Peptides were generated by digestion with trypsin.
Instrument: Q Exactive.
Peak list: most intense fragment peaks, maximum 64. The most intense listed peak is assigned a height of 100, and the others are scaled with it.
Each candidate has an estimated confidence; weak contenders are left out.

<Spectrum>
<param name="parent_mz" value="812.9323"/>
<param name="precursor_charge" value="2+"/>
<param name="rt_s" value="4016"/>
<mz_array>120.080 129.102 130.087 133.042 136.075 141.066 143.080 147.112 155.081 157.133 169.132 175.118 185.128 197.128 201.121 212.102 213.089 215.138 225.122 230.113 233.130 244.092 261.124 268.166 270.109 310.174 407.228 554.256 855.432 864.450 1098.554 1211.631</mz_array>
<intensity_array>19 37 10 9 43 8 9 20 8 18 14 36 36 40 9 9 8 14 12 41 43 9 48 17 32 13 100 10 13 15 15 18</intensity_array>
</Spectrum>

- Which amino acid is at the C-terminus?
  K, that is, lysine.

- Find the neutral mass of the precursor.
  1623.850 Da, which is the difference m/z − 1.00728 multiplied by 2.

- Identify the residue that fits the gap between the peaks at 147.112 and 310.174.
  Here the gap is 163.062, a match for tyrosine (Y) with its residue mass of 163.063.

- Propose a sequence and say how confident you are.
  ALTQLYATNEIPYK [high, 99%]

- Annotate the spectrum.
  147.112 → y1
310.174 → y2
407.228 → y3
864.450 → y7
1098.554 → y9
1211.631 → y10
185.128 → b2
129.102 → y1-H2O
130.087 → y1-NH3
268.166 → b3-H2O
157.133 → a2
197.128 → internal LT-H2O
212.102 → internal TQ-H2O
215.138 → internal LT
230.113 → internal TQ
233.130 → internal PY-CO
244.092 → internal NE
261.124 → internal PY
136.075 → imm(Y)